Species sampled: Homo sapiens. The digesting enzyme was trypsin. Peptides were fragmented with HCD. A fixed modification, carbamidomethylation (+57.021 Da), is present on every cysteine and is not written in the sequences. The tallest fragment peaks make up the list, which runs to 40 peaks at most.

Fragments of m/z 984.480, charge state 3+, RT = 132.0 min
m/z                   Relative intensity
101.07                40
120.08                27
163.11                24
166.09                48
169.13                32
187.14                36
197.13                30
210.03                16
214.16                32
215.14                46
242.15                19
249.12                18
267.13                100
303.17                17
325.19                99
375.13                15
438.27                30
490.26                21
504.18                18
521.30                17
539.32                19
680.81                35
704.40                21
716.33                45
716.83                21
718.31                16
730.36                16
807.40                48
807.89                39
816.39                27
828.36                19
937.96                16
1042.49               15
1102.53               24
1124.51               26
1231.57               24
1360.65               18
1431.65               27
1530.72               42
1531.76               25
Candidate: LSQTSNVDKEEEAVTIEMNEPVQLTF
ID confidence: 0.90
PTMs: none
Monoisotopic mass: 2950.4117 Da
Explained intensity: 86%
Bonds covered: 10 of 25
Organism: Homo sapiens
Neutral mass: 2950.418 Da
Cleavage: one end was not made by the enzyme
Peak assignments: [(267.13, "y2"), (325.19, "int PVQ"), (166.09, "y1"), (807.40, "b15-H2O++"), (215.14, "int TI"), (716.33, "b13++"), (1530.72, "b14"), (101.07, "Imm-Q"), (807.89, "b15-NH3++"), (187.14, "int TI-CO"), (680.81, "b12++"), (169.13, "int PV-CO"), (214.16, "int QL-CO"), (197.13, "int PV"), (438.27, "int PVQL"), (1431.65, "b13"), (816.39, "b15++"), (120.08, "Imm-F"), (1124.51, "b20++"), (1231.57, "b11"), (1102.53, "b10"), (490.26, "y4-H2O"), (704.40, "y6"), (242.15, "int QL"), (828.36, "b8-NH3"), (539.32, "int PVQLT"), (249.12, "y2-H2O"), (1360.65, "b12"), (504.18, "int EMNE"), (730.36, "b7"), (375.13, "int EMN")]